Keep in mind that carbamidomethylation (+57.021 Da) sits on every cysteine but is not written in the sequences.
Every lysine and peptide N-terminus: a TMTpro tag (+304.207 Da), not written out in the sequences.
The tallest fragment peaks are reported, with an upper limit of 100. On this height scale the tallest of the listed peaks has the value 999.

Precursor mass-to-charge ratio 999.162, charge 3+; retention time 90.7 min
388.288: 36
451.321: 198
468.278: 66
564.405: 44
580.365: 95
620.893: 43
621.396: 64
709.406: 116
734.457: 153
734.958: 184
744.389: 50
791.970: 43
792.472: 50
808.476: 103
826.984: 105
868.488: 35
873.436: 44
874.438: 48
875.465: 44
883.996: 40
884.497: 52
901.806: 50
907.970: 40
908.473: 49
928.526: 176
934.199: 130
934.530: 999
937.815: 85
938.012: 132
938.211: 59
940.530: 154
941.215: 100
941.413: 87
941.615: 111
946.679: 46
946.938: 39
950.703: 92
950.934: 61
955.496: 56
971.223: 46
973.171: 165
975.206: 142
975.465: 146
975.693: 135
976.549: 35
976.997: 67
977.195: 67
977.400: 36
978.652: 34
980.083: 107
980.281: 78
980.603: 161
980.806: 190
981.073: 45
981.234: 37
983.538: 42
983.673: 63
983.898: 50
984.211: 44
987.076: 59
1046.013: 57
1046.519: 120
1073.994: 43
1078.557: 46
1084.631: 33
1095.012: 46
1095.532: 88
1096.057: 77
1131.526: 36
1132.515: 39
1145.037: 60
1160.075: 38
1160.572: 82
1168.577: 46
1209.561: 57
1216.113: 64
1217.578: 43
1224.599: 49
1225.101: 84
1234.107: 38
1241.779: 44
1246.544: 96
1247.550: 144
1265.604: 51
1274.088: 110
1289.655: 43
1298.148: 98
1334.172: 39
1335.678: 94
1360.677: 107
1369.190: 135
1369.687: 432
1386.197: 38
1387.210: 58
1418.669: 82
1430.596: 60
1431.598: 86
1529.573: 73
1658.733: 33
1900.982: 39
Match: YFEEEEDS[+79.9663]DNIKVEEK
Confidence: 0.90
Molecular formula: C110[13C]21H203N22[15N]6O48P
Theoretical neutral mass: 2994.4569 Da
Intensity explained: 21%
Measured neutral mass: 2994.464 Da
Order not fixed by the main ion series: F2-E3, N10-I11
Marked peaks: 451.32: y1; 734.96: y7 2+ M+1; 734.46: y7 2+; 1247.55: b7 M+1; 709.41: y3; 808.48: y4; 1246.54: b7; 580.37: y2; 1431.60: b9-H3PO4 M+1; 468.28: b1; 621.40: y5 2+ M+1; 1430.60: b9-H3PO4; 884.50: y10-H3PO4 2+ M+1; 792.47: y8 2+ M+1; 744.39: b3; 874.44: b4 M+1; 875.47: y9 2+; 873.44: b4; 620.89: y5 2+; 791.97: y8 2+; 884.00: y10-H3PO4 2+; 1131.53: b6

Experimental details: Source species: Plasmodium falciparum 3D7. Recorded for this sample: strain: 3D7; material: schizonts; treatment: compound 2 for 2 h then washout for 15 min; extract: phosphopeptides (SMOAC TiO2 and Fe-NTA), high pH reversed-phase fraction; tmt mix: PKG-GFP control, pkg T695A and pkg T695E lines (rapamycin treated), 3 biological x 2 technical replicates; fraction: 4. Enzymatic digestion was performed using trypsin. Peptides were fragmented with CID and the spectra were recorded on Orbitrap Eclipse.